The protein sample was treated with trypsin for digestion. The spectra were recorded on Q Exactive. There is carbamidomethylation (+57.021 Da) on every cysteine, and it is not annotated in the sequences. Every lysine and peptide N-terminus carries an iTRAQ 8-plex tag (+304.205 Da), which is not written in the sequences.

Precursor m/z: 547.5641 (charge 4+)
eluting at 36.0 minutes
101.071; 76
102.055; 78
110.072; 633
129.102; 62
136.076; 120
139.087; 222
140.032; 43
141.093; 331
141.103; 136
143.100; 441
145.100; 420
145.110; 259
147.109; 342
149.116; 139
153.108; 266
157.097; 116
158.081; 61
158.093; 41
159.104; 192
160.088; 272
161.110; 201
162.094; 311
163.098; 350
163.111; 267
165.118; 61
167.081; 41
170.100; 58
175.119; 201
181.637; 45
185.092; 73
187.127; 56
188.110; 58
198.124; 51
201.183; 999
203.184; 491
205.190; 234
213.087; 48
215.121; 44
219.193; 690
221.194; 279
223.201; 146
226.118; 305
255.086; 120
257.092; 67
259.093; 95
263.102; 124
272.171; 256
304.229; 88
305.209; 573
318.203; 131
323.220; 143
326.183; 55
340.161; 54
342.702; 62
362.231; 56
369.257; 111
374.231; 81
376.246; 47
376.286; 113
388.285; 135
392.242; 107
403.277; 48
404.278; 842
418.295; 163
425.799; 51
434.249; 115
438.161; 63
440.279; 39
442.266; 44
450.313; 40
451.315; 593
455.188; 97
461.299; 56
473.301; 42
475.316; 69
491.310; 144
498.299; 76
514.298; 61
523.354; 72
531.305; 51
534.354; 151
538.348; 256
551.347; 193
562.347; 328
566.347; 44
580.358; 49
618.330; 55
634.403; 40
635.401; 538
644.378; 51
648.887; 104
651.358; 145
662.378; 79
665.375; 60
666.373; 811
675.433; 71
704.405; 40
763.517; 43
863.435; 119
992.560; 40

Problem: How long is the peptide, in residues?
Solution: Its length is 11 residues.

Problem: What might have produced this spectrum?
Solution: VFDPQNDKPSK
ID confidence: 99%

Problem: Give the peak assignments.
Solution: {"y1": 451.315, "y2": 538.348, "y3": 635.401, "y3 2+": 318.203, "y4 2+": 534.354, "y6 2+": 648.887, "b1": 404.278, "b2": 551.347, "b3": 666.373, "y7-NH3 2+": 704.405, "a1": 376.286, "a2": 523.354, "internal PQN": 340.161, "internal DPQN": 455.188, "internal NDK": 662.378, "immonium Q": 101.071, "tag ion": 305.209}

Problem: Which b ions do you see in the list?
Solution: b1, b2 and b3.

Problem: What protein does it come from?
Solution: Actin-related protein 2/3 complex subunit 3 (ARPC3, O15145), residues 148 to 158.